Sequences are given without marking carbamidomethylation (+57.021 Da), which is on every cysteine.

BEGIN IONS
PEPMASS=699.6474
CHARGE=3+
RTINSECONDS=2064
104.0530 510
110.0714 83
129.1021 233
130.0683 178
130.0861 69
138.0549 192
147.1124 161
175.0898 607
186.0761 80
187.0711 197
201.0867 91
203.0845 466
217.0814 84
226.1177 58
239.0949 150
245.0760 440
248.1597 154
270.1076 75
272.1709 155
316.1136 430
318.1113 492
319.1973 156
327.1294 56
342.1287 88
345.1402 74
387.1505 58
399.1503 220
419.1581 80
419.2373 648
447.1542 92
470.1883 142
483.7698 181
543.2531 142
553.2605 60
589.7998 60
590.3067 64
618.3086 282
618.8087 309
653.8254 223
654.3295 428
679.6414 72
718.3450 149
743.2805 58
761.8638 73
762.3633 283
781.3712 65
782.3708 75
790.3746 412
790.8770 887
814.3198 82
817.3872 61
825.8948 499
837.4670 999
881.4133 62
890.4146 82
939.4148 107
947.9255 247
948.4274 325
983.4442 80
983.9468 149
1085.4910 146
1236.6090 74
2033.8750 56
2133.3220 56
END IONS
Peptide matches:
1) MADEAGSEAGPEDPRGAHATK (confidence 99%)
Modified residues: none | Elemental formula: C84H133N27O34S | Monoisotopic mass: 2095.9229 Da | Matched intensity: 73% | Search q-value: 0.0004 | Protein match: Fibrinogen alpha chain (FGA, A0A3Q2HTG2) | Residues: 689-709 | Taxon: Equus caballus
Matched peaks: 104.0530 [immonium M], 110.0714 [immonium H], 129.1021 [y_1-H2O], 130.0861 [y_1-NH3], 147.1124 [y_1], 175.0898 [a_2], 187.0711 [internal AD], 201.0867 [internal EA], 203.0845 [b_2], 217.0814 [internal SE], 226.1177 [internal AGP], 245.0760 [internal DE], 248.1597 [y_2], 316.1136 [internal ADE], 318.1113 [b_3], 319.1973 [y_3], 342.1287 [internal PED], 345.1402 [internal EAGS], 387.1505 [internal ADEA], 399.1503 [internal GPED], 419.1581 [a_4], 419.2373 [y_8^2], 447.1542 [b_4], 589.7998 [y_11^2], 590.3067 [y_11^2 13C], 618.3086 [y_12^2], 618.8087 [y_12^2 13C], 653.8254 [y_13^2], 718.3450 [y_14^2], 761.8638 [y_15^2], 781.3712 [y_16-H2O^2], 790.3746 [y_16^2], 817.3872 [y_17-NH3^2], 825.8948 [y_17^2], 837.4670 [y_8], 881.4133 [y_18-H2O^2], 890.4146 [y_18^2], 939.4148 [y_19-NH3^2], 947.9255 [y_19^2], 948.4274 [y_19^2 13C], 983.4442 [y_20^2], 983.9468 [y_20^2 13C]

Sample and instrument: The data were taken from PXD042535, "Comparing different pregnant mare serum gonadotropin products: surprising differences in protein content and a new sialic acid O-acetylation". The material is from Equus caballus. Conditions of this sample: material: pregnant mare serum gonadotropin product; product: company D. The protein sample was treated with trypsin for digestion. Instrument: Q Exactive.